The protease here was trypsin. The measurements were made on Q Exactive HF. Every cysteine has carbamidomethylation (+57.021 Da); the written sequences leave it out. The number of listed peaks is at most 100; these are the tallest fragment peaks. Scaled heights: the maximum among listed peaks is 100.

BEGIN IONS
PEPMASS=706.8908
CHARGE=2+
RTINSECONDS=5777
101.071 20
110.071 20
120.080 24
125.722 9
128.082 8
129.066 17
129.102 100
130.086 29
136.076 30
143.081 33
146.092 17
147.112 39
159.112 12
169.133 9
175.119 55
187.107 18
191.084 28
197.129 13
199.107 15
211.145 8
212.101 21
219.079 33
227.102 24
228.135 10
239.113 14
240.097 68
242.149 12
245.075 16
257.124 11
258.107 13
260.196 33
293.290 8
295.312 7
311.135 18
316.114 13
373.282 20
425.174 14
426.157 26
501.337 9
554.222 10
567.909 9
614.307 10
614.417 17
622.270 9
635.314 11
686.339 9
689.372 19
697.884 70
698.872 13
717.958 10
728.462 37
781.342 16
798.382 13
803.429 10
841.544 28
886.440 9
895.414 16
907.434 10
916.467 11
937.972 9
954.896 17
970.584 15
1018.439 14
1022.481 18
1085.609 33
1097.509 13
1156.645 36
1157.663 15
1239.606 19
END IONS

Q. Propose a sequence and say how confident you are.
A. QQADELNLQILK
Posterior probability: 99%

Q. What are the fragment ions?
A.
129.102 y1-18
697.884 precursor-18(2+)
240.097 b2-17
147.112 y1
728.462 y6
1156.645 y10
1085.609 y9
260.196 y2
130.086 y1-17
841.544 y7
426.157 b4-17
101.071 a1
373.282 y3
1022.481 b9-18
311.135 b3-17
614.417 y5
245.075 DE internal
895.414 b8-17
781.342 b7-18
970.584 y8
425.174 b4-18
239.113 b2-18
316.114 ADE internal
242.149 LQ internal
257.124 b2
554.222 b5-18
501.337 y4

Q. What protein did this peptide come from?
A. Bifunctional 3-deoxy-7-phosphoheptulonate synthase/chorismate mutase (BATR1942_12685, A0ABM5M0F0), residues 11 to 22.

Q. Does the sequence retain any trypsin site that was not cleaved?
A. Zero missed sites.

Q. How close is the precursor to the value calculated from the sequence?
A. The calculated m/z is 706.8908, so the error is 0.0 ppm.

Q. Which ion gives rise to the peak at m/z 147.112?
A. m/z 147.112 is due to y1, that is, the last residue (K), charge 1+.